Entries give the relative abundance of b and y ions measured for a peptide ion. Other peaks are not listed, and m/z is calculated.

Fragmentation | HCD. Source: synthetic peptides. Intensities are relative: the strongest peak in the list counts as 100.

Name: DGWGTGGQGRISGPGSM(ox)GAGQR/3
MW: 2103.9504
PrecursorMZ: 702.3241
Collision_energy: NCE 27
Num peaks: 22
173.056 3 b2
359.135 16 b3
416.156 12 b4
438.703 12 y9²⁺
467.214 9 y10²⁺
486.718 3 b10²⁺
488.258 5 y5
510.730 3 y11²⁺
517.204 5 b5
635.293 2 y6
673.833 15 y14²⁺
722.325 3 y7
737.863 6 y15²⁺
766.373 25 y16²⁺
779.346 3 y8
794.884 71 y17²⁺
845.408 34 y18²⁺
873.919 100 y19²⁺
876.399 5 y9
933.421 9 y10
1020.453 3 y11
1229.566 3 b13

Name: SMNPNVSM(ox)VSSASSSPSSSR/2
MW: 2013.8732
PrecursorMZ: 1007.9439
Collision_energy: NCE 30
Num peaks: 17
333.123 6 b3
533.268 28 y5
620.300 8 y6
643.287 19 b6
643.288 19 y13²⁺
707.332 16 y7
794.364 18 y8
841.886 100 y17²⁺
865.401 15 y9
898.908 16 y18²⁺
952.433 17 y10
976.423 7 b9
1039.465 51 y11
1138.533 19 y12
1285.569 7 y13
1372.601 40 y14
1471.669 6 y15

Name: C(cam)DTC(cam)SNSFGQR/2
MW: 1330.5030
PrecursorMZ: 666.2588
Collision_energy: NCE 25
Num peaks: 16
175.119 18 y1
276.065 80 b2
303.178 8 y2
360.199 70 y3
377.113 55 b3
507.267 39 y4
528.730 21 y9²⁺
537.143 9 b4
594.299 39 y5
708.342 48 y6
795.374 100 y7
825.250 6 b7
955.405 89 y8
972.319 5 b8
1056.453 93 y9
1171.480 15 y10

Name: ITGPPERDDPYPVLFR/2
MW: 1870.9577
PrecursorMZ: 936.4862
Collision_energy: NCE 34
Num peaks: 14
175.119 20 y1
215.139 1 b2
322.187 2 y2
435.271 3 y3
631.393 7 y5
639.336 4 y10²⁺
794.456 3 y6
829.420 4 y14²⁺
866.437 8 b8
891.509 100 y7
981.464 74 b9
1006.536 2 y8
1241.580 8 b11
1550.785 2 b14

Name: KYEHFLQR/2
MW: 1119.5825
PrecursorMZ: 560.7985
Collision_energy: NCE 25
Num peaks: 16
175.119 27 y1
292.166 13 b2
303.178 12 y2
350.698 10 y5²⁺
415.219 15 y6²⁺
416.262 18 y3
421.208 22 b3
496.751 100 y7²⁺
558.267 20 b4
563.330 33 y4
700.389 66 y5
705.336 13 b5
818.420 6 b6
829.432 81 y6
946.478 10 b7
992.495 87 y7

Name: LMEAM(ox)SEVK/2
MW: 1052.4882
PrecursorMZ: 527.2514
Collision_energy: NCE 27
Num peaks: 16
147.113 4 y1
245.132 26 b2
246.181 4 y2
305.149 1 y5²⁺
374.174 5 b3
375.224 1 y3
405.189 1 y7²⁺
445.212 1 b4
462.256 4 y4
470.709 13 y8²⁺
609.291 6 y5
680.328 25 y6
808.322 1 b7
809.371 100 y7
907.390 1 b8
940.411 25 y8

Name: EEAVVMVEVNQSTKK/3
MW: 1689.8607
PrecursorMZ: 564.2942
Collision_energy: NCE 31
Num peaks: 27
147.113 7 y1
259.092 9 b2
275.208 3 y2
330.130 6 b3
353.198 1 y6²⁺
376.255 2 y3
402.732 5 y7²⁺
429.198 2 b4
463.287 6 y4
467.254 11 y8²⁺
516.788 35 y9²⁺
528.266 2 b5
582.308 67 y10²⁺
591.346 4 y5
631.842 100 y11²⁺
659.307 2 b6
681.376 19 y12²⁺
705.389 24 y6
716.895 21 y13²⁺
758.375 1 b7
781.416 2 y14²⁺
804.457 22 y7
887.418 1 b8
933.500 42 y8
1032.568 33 y9
1163.609 14 y10
1262.677 3 y11

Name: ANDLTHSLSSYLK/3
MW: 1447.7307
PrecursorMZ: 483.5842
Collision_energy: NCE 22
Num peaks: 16
147.113 6 y1
186.087 20 b2
299.166 6 y5²⁺
301.114 7 b3
370.172 3 b7²⁺
414.198 1 b4
467.753 10 y8²⁺
518.277 51 y9²⁺
574.819 22 y10²⁺
597.324 18 y5
632.333 100 y11²⁺
689.354 42 y12²⁺
710.408 2 y6
797.440 5 y7
934.499 2 y8
1035.547 1 y9

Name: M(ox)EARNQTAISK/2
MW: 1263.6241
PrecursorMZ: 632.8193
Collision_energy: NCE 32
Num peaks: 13
147.113 35 y1
234.145 100 y2
347.229 28 y3
418.266 8 y4
424.190 29 b7²⁺
459.709 28 b8²⁺
494.780 26 y9²⁺
559.767 12 b10²⁺
746.325 7 b6
847.373 17 b7
918.410 49 b8
1031.494 53 b9
1118.526 12 b10

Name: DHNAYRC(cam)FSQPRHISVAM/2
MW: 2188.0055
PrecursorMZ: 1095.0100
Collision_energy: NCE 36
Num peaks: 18
150.058 3 y1
221.095 4 y2
253.093 84 b2
367.136 40 b3
438.173 32 b4
576.238 5 b9²⁺
601.237 8 b5
640.267 9 b10²⁺
657.339 9 y6
757.338 8 b6
766.844 10 b12²⁺
876.427 5 y14²⁺
891.916 4 b14²⁺
910.493 26 y8
911.946 5 y15²⁺
968.967 6 y16²⁺
1037.497 100 y17²⁺
1038.551 5 y9

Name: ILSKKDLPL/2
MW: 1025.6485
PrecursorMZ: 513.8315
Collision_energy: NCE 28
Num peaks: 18
132.102 1 y1
227.175 38 b2
229.155 98 y2
314.207 4 b3
342.239 5 y3
399.758 1 b7²⁺
400.747 31 y7²⁺
442.302 2 b4
448.284 17 b8²⁺
457.289 72 y8²⁺
570.397 3 b5
585.361 9 y5
685.424 21 b6
713.456 10 y6
798.508 57 b7
800.488 100 y7
895.561 3 b8
913.572 18 y8

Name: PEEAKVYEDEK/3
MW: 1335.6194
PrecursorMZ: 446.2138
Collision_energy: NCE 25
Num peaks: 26
147.113 10 y1
227.103 19 b2
276.155 55 y2
278.142 3 b5²⁺
327.676 14 b6²⁺
342.148 4 y5²⁺
356.145 11 b3
391.182 6 y3
391.682 7 y6²⁺
409.208 5 b7²⁺
427.182 13 b4
455.729 2 y7²⁺
473.729 3 b8²⁺
491.248 9 y8²⁺
520.225 13 y4
531.243 100 b9²⁺
555.277 14 b5
555.769 17 y9²⁺
595.764 5 b10²⁺
620.291 37 y10²⁺
654.346 4 b6
683.288 36 y5
782.357 10 y6
910.452 1 y7
981.489 1 y8
1061.479 1 b9

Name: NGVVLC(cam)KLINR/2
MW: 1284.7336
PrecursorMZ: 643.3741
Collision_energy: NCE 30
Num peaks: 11
175.119 17 y1
289.162 11 y2
402.246 18 y3
458.773 20 y7²⁺
508.308 63 y8²⁺
515.330 29 y4
557.842 15 y9²⁺
586.353 42 y10²⁺
803.456 98 y6
916.540 100 y7
1015.608 26 y8

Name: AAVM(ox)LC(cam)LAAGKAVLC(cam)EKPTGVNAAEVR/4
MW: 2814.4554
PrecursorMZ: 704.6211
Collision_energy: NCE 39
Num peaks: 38
143.081 18 b2
175.119 28 y1
242.150 19 b3
273.156 2 y5²⁺
274.187 28 y2
389.185 13 b4
403.230 3 y3
474.267 11 y4
502.269 4 b5
507.272 10 y10²⁺
545.304 9 y5
571.320 10 y11²⁺
659.347 19 y6
662.300 4 b6
715.856 4 y13²⁺
718.728 3 y21³⁺
758.416 6 y7
772.072 4 y22³⁺
772.398 14 y14²⁺
773.401 4 b15²⁺
775.384 4 b7
815.437 22 y8
821.933 6 y15²⁺
857.451 10 y16²⁺
916.485 16 y9
921.499 5 y17²⁺
950.009 10 y18²⁺
950.496 7 b18²⁺
985.528 6 y19²⁺
1013.537 100 y10
1021.047 7 y20²⁺
1077.589 3 y21²⁺
1141.632 13 y11
1157.604 5 y22²⁺
1270.675 6 y12
1271.645 4 b25²⁺
1430.706 7 y13
1543.790 6 y14